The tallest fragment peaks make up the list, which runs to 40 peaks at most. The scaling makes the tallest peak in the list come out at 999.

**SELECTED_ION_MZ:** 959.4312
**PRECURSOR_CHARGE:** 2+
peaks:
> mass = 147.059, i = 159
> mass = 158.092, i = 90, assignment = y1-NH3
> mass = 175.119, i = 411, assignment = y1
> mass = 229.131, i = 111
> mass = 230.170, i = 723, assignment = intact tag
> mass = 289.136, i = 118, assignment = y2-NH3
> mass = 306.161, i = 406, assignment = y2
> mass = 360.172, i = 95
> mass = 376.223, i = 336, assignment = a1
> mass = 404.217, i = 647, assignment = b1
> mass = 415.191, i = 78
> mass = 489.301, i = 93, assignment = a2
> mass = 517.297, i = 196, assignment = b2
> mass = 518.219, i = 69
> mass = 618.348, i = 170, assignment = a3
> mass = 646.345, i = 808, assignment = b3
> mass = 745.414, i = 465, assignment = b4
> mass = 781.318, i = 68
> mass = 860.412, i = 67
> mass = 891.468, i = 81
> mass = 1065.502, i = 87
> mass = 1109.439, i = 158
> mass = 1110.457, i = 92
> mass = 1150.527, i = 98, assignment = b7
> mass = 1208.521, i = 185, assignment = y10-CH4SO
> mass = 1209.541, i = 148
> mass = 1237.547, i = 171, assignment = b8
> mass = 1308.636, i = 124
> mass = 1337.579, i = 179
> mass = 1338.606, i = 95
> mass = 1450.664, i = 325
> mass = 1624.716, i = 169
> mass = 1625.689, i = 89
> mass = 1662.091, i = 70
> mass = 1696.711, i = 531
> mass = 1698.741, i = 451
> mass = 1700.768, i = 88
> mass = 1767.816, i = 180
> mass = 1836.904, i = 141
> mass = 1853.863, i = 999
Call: [+229.1629]-C[+71.0371]IEVC[+71.0371]C[+71.0371]GSVM[+15.9949]EMR (confident, 99%)
Modified residues: a TMT 6/10/11-plex tag on the N-terminus, propionamide on C1, propionamide on C5, propionamide on C6 and oxidation on M10
Formula: C73[13C]4H133N20[15N]O25S5
Intensity explained: 51%
Cleavages seen: 8 of 12
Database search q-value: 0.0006
Taxon: Mus musculus
Precursor neutral mass: 1916.848 Da
Order not fixed by the main ion series: C5-G7, V9-E11

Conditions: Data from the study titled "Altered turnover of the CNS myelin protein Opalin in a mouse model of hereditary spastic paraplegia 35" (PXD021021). The sample material stems from Mus musculus. Recorded for this sample: material: brain myelin; mixed conditions: wild type and FA2H knockout at 6, 13 and 17 months. For digestion, trypsin was used. Instrument of acquisition: LTQ Orbitrap Velos. Note that fragments of known charge are reported as if singly charged.